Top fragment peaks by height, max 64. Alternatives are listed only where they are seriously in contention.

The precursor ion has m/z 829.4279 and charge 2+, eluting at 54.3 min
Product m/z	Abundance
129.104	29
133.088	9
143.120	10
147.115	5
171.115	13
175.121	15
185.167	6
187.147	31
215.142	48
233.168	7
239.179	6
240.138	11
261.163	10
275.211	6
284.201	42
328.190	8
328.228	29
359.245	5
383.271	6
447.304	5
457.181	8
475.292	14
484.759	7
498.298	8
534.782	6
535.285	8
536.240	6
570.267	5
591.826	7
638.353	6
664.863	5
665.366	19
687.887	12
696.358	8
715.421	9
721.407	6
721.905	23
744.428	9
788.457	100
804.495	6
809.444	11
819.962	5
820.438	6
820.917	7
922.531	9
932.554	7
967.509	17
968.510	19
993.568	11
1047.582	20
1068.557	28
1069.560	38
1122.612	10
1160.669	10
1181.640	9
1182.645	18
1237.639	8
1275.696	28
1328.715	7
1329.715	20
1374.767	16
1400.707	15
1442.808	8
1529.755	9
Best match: KEYDEALLNLMYR (confidence 0.90)
Mods: none | Calculated mass: 1656.8181 Da | Error: +13.9 ppm
Peak identities: y1 at 175.121, b2-H2O at 240.138, b4 at 536.240, y5 at 696.358, y6 at 809.444, p-NH3++ at 820.917, y7 at 922.531, y8 at 993.568, y9 at 1122.612, y10 at 1237.639, y11 at 1400.707, y12 at 1529.755
Looks chimeric with: GIIVDIDQTVESIKK, charge 2, m/z 829.48; its peaks: y1 at 147.115, b2 at 171.115, y2 at 275.211, b3 at 284.201, b4 at 383.271, b5 at 498.298, y7 at 804.495, y8 at 932.554, y9 at 1047.582, y10 at 1160.669, y11 at 1275.696, y12 at 1374.767

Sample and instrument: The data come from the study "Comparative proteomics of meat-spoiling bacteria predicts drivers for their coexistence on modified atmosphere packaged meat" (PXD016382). The sample: material: bacterial cells; medium: meat simulation medium; time: exponential growth phase. Proteolytic enzyme: trypsin. Instrument and fragmentation method: Q Exactive HF-X, HCD.